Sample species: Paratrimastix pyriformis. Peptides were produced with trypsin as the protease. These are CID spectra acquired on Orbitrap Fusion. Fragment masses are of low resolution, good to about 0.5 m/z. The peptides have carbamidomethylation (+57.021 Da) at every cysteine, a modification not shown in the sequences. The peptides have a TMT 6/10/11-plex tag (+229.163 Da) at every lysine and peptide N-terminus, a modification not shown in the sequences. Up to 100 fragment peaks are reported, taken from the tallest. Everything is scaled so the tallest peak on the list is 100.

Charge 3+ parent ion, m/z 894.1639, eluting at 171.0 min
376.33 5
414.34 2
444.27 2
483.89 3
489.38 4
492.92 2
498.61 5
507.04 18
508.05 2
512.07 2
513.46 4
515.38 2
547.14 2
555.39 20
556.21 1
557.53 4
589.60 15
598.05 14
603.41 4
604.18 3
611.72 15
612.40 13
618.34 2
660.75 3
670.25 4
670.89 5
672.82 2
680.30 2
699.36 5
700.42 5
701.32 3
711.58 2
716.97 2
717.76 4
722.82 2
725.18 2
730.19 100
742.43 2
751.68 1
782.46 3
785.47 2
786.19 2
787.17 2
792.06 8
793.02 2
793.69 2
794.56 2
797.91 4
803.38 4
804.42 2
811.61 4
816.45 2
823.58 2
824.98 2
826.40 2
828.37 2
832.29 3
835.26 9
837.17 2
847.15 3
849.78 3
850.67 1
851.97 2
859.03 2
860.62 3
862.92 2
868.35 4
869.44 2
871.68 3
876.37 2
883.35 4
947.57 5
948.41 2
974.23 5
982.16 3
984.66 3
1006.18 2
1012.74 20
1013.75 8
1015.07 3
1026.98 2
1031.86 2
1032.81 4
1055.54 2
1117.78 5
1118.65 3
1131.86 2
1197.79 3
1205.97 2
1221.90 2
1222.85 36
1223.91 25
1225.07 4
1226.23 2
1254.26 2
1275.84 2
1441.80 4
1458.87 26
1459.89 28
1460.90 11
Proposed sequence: TLLLNNNPIPN(+0.98)EGIMVVCGLLR
Probability correct: 0.90
Not ruled out: none
Precursor error: +1.6 ppm; Intensity explained: 52%; Backbone bonds with an ion: 7 of 21; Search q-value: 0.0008; Protein: Ubiquitinconjugating enzyme subfamily protein (PAPYR_6789, A0ABQ8UK41); Protein's organism: Paratrimastix pyriformis; Order not fixed by the main ion series: T1-L3, P10-E12, G13-I14, M15-R22
Interpreted peaks: y13++ = 730.19 | b9 = 1222.85 | y13 M+1 = 1459.89 | y13 = 1458.87 | b9 M+1 = 1223.91 | b8++ = 555.39 | b7 = 1012.74 | b7++ = 507.04 | y15++ = 835.26 | b7 M+1 = 1013.75 | y10 = 1117.78 | y8 = 947.57 | b3 = 557.53 | y10 M+1 = 1118.65 | y18++ = 1006.18 | y8 M+1 = 948.41